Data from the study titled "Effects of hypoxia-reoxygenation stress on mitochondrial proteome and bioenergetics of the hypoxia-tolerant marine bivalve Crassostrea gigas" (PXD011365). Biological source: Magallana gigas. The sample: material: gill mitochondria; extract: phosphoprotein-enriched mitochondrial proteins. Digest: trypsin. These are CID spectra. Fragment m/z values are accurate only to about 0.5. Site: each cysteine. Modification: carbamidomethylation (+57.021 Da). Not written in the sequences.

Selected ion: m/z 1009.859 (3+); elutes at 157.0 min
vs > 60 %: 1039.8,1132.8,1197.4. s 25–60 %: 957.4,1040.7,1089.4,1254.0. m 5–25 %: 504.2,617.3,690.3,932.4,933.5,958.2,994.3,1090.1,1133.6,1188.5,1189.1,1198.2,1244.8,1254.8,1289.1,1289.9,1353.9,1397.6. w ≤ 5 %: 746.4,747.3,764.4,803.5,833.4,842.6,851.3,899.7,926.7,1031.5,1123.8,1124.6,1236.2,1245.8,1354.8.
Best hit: SFSEALESVPLALAENSGFAPIHTLADIK - 0.90
Theoretical neutral mass: 3026.5601 Da | Share of listed intensity explained: 63% | Backbone bonds with an ion: 8 of 28 | Measured neutral mass: 3026.555 Da | Residues whose order the peaks leave open: S1-S3, P10-L13, A14-K29
Interpreted peaks:
mz,ion
617.3,b6-H2O+
746.4,b7-H2O+
764.4,b7+
842.6,y16++
851.3,b8+
932.4,b9-H2O+
933.5,b9-H2O+ isotope
1039.8,y20++
1089.4,y21++
1132.8,y22++
1188.5,y23-H2O++ or y23-NH3++
1197.4,y23++
1244.8,y24-H2O++
1254.0,y24++
1289.1,y25++
1353.9,y26++